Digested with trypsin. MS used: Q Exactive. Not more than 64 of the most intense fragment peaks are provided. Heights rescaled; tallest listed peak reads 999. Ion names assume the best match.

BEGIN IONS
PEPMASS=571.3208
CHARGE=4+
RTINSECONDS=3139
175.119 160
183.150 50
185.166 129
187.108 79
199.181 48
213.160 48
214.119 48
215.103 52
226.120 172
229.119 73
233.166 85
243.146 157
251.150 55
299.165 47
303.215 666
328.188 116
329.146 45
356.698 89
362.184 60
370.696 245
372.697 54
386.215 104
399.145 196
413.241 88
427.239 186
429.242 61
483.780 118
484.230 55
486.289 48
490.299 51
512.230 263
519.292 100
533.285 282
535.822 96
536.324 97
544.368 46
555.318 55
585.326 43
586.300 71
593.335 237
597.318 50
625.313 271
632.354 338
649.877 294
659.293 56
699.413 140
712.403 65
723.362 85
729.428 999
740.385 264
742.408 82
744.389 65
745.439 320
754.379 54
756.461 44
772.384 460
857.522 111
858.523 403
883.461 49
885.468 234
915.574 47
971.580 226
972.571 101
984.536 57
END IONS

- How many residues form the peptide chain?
  Number of residues: 19.

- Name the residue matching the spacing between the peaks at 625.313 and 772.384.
  gap=147.071; residue=phenylalanine (F); residue mass=147.068

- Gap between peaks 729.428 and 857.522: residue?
  They sit 128.094 apart, and that matches lysine (K) (residue mass 128.095).

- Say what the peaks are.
  175.119 y1, 185.166 IV-28 internal, 187.108 DV-28 internal, 213.160 IV internal, 214.119 VN internal, 215.103 DV internal, 229.119 LD internal, 243.146 NK internal, 251.150 HL internal, 303.215 y2, 328.188 VLD internal, 329.146 DVN internal, 399.145 b3, 486.289 y8(2+), 512.230 b4, 519.292 y4, 535.822 y9(2+), 536.324 y9(2+)+i, 555.318 PLTDK internal, 593.335 y10(2+), 597.318 a5, 625.313 b5, 649.877 y11(2+), 699.413 y12(2+), 712.403 y6-17, 729.428 y6, 744.389 a6, 754.379 b6-18, 772.384 b6, 857.522 y7, 885.468 b7, 984.536 b8

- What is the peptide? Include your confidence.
  1. TC[Carbamidomethyl]HLIFIVLDVNKPLTDKR - 99%

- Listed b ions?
  b3, b4, b5, b6, b7 and b8.

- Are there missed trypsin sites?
  1 missed, following K18.